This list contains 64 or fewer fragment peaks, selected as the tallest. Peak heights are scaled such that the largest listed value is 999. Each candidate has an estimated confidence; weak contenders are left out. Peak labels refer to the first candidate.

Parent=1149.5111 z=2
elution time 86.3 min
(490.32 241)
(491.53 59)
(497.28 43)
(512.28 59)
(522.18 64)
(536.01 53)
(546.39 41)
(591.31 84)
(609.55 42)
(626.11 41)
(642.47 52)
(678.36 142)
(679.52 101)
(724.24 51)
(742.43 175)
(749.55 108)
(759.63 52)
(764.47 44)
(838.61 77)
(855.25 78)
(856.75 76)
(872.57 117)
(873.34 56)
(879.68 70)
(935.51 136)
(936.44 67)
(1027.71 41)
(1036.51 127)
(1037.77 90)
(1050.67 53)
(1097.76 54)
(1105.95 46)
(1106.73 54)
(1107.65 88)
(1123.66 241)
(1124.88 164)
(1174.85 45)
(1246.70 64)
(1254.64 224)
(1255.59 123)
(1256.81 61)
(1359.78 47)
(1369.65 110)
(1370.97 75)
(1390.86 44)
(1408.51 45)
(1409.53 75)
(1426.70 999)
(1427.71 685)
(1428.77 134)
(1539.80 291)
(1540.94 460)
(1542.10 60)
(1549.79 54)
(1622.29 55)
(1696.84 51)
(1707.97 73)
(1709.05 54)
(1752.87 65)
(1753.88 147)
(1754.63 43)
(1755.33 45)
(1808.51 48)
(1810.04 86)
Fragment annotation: y4 (490.32); y5 +T (591.31); y6 +S (678.36); y7 +A (749.55); y9 +GE (935.51); y10 +T (1036.51); y11 +S (1123.66); y12 +M (1254.64); y13 +D (1369.65); y14 +G (1426.70); y15 +I (1539.80); y18 +GGV (1752.87); b5 (546.39); b9 (872.57); b16 (1549.79); b8-17 (742.43); y9+i (936.44); y12+i (1255.59); y14+i (1427.71)
First choice: NMDNAGGVIGDMSTGEASTPFAR [secure]
Modifications: none
Chemical formula: C93H148N28O36S2
Precursor mass error: +1.0 ppm
Share of listed intensity explained: 55%
Bond coverage: 12 of 22

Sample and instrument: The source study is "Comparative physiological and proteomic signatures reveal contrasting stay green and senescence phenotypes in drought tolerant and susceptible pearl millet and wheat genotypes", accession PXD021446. Organisms in this study: Triticum aestivum and [Pennisetum] glaucum subsp. monodii. Sample conditions: extract: total protein, SDS-PAGE pre-fractionated, in-gel tryptic digest. Proteins were proteolysed with trypsin. Spectra were recorded on LTQ Orbitrap Elite using CID fragmentation. Low-resolution MS/MS; allow 0.5 m/z on fragment masses.